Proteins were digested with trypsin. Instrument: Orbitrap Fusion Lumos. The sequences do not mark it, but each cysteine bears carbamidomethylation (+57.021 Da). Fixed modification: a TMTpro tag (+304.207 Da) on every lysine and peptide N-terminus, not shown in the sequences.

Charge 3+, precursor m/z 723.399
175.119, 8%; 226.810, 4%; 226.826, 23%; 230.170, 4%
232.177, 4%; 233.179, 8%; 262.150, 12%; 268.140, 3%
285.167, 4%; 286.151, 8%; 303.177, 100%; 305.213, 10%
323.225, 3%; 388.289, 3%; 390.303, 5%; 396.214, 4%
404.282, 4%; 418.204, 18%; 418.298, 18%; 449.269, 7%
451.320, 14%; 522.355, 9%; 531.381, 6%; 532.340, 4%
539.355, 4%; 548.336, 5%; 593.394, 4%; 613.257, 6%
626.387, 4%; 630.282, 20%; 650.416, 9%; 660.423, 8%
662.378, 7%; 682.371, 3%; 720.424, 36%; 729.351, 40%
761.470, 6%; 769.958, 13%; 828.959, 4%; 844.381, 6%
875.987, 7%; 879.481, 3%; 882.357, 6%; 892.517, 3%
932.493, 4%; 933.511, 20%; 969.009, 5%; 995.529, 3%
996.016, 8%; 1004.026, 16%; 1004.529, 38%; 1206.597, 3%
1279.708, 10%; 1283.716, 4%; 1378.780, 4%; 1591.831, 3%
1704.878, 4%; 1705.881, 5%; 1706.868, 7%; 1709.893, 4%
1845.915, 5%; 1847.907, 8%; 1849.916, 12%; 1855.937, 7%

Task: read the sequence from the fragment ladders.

Taking the precursor at m/z 723.399 with its charge of 3+, we get a neutral mass of 2167.175 Da.

The y series goes from the C-terminus, and its starting value is water plus a proton (19.018):
y1 175.119: +156.101 = R
y2 303.177: +128.058 = Q
y3 418.204: +115.027 = D
y5 630.282: +212.078 = possibly D + P (order not shown)
y6 729.351: +99.069 = V
y7 844.381: +115.030 = D
From: last y ion; to: whole peptide (MH+); difference: 1323.80 = a gap, left open

Take a proton (1.007) as the start and read the b series from the N-terminus:
b1 418.298: +417.291 = L/I with the terminal +304.21
b2 531.381: +113.083 = L/I
b3 660.423: +129.042 = E
b4 761.470: +101.047 = T
b5 892.517: +131.047 = M

Across the two ladders, b 892.517 to the complement of y 844.381: 432.29 = K(+304.21)

Combined: LLETMKDV[212.078]DQR. These steps give only the mass of each gap. L = Leu or Ile.

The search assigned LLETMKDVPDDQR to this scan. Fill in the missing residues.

212.078: PD, 212.080 by calculation
Whole peptide: calculated 2167.180 Da, measured 2167.175.

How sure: 99%
Peak assignments:
  175.119 y1
  285.167 y2-H2O
  286.151 y2-NH3
  303.177 y2
  305.213 tag ion
  390.303 a1
  418.204 y3
  418.298 b1
  531.381 b2
  548.336 int KD
  613.257 y5-NH3
  630.282 y5
  660.423 b3
  720.424 b7++
  729.351 y6
  761.470 b4
  769.958 b8++
  844.381 y7
  892.517 b5
  933.511 b11++